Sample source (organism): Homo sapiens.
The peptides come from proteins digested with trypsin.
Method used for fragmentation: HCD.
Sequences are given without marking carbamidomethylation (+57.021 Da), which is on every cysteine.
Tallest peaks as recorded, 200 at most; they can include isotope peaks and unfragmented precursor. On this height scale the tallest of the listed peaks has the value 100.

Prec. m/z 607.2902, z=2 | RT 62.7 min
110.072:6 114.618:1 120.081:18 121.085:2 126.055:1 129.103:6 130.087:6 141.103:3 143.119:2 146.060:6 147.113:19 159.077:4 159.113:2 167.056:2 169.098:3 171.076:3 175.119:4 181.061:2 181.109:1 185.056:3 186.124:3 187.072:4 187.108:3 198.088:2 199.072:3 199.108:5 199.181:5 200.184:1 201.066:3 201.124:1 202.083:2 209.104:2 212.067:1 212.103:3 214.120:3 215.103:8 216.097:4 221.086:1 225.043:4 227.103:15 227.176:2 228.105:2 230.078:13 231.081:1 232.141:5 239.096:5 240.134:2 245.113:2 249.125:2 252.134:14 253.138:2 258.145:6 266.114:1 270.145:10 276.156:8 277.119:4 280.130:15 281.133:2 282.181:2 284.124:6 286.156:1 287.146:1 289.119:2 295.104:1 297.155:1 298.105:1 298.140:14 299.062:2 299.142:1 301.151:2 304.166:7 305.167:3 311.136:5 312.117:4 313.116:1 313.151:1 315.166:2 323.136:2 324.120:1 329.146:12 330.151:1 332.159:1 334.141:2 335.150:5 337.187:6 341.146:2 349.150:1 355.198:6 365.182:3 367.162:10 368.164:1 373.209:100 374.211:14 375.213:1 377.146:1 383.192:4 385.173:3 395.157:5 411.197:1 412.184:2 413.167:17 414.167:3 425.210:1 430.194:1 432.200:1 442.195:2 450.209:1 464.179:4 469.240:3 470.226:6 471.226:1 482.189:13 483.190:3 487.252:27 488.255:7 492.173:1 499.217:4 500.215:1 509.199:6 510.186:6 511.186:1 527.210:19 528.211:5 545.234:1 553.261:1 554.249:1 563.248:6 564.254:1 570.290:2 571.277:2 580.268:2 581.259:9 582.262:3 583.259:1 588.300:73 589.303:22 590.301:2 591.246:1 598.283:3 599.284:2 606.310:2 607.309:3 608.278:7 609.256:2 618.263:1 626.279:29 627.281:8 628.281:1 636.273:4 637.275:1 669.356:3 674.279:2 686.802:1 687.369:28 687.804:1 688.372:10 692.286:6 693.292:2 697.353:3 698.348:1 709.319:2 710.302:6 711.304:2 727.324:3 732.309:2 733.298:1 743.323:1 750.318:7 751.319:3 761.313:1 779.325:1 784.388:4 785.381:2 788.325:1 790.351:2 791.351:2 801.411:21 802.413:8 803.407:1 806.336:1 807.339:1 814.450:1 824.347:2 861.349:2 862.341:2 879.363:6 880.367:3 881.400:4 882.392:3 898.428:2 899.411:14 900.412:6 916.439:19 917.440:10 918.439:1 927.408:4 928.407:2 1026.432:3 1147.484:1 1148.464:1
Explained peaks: 373.21 [y3]; 588.30 [y5]; 626.28 [b6]; 687.37 [y6]; 487.25 [y4]; 589.30 [y5 isotope]; 801.41 [y7]; 147.11 [y1]; 916.44 [y8]; 527.21 [b5]; 413.17 [b4]; 227.10 [int. PE]; 280.13 [b3-H2O]; 374.21 [y3 isotope]; 298.14 [b3]; 899.41 [y8-NH3]; 230.08 [int. DN]; 329.15 [int. VDN]; 270.15 [a3]; 917.44 [y8 isotope]; 688.37 [y6 isotope]; 627.28 [b6 isotope]; 802.41 [y7 isotope]; 215.10 [int. VD]; 276.16 [y2]; 488.26 [y4 isotope]; 130.09 [y1-NH3]; 129.10 [y1-H2O]; 258.15 [y2-H2O]; 710.30 [b7-NH3]; 470.23 [y4-NH3]; 510.19 [b5-NH3]; 509.20 [b5-H2O]; 355.20 [y3-H2O]; 900.41 [y8-NH3 isotope]; 528.21 [b5 isotope]; 199.11 [int. PE-CO]; 395.16 [b4-H2O]; 784.39 [y7-NH3]; 499.22 [a5]; 216.10 [int. TN]; 469.24 [y4-H2O]; 199.07 [b2]; 214.12 [int. NV]; 385.17 [a4]; 414.17 [b4 isotope]; 187.11 [int. SV]; 669.36 [y6-H2O]; 598.28 [precursor-H2O++]; 169.10 [int. SV-H2O]; 727.32 [b7]; 186.12 [int. NV-CO]; 171.08 [a2]; 212.10 [int. NP]; 571.28 [y5-NH3]; 609.26 [b6-NH3]; 711.30 [b7-NH3 isotope]; 590.30 [y5 2nd isotope]; 341.15 [int. NPE]; 898.43 [y8-H2O]; 442.20 [int. TNPE]; 202.08 [int. DN-CO]; 315.17 [int. NVT]; 570.29 [y5-H2O]; 709.32 [b7-H2O]; 159.11 [int. SV-CO]; 198.09 [int. TN-H2O]; 228.11 [int. PE isotope]; 181.06 [b2-H2O]; 281.13 [b3-H2O isotope]; 323.14 [int. NPE-H2O]; 824.35 [b8-NH3]; 628.28 [b6 2nd isotope]; 297.16 [int. NVT-H2O]; 375.21 [y3 2nd isotope]; 330.15 [int. VDN isotope]; 430.19 [int. DNVT]; 511.19 [b5-NH3 isotope]; 299.14 [b3 isotope]; 500.22 [a5 isotope]; 450.21 [y8-NH3++]; 918.44 [y8 2nd isotope]; 471.23 [y4-NH3 isotope]; 231.08 [int. DN isotope]; 201.12 [int. VT]; 313.15 [int. TNP]
Hits:
* (pyro)-QSVDNVTNPEK (confident, 99%)
Mods: cyclisation to pyroglutamate on the N-terminus
Monoisotopic mass: 1212.5622 Da
Mass error: +3.0 ppm
Share of listed intensity explained: 69%
Backbone bonds with an ion: 9 of 10
Protein match: SR-related and CTD-associated factor 8 (SCAF8, Q9UPN6)
Taxon: Homo sapiens
Observed mass: 1212.566 Da
Residues the ladder does not order: Q1-S2